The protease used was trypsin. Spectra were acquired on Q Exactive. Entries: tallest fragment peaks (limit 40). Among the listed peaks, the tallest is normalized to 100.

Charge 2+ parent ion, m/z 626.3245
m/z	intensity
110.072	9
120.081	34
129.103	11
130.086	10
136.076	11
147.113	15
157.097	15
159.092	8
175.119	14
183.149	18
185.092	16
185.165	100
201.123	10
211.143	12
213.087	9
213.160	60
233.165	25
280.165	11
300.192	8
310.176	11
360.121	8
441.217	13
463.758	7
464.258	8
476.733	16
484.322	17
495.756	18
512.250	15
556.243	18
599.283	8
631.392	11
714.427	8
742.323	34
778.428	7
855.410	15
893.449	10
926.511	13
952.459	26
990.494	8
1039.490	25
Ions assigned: y1-H2O (129.10), y1-NH3 (130.09), imm(Y) (136.08), y1 (147.11), SP-CO internal (157.10), imm(W) (159.09), PL-CO internal (183.15), SP internal (185.09), a2 (185.17), LS internal (201.12), PL internal (211.14), b2 (213.16), b3 (300.19), y2 (310.18), y3 (441.22), y7^2+ (476.73), PLWD internal (512.25), y4 (556.24), y5 (742.32), y6 (855.41), y7 (952.46), y8 (1039.49)
Best candidate: VLSPLWDMYK, probability 0.99
Modifications: none; Chemical formula: C60H90N12O15S; Mass error: -2.0 ppm; Cleavages seen: 8 of 9; Neutral mass: 1250.634 Da; Residues whose order the peaks leave open: V1-L2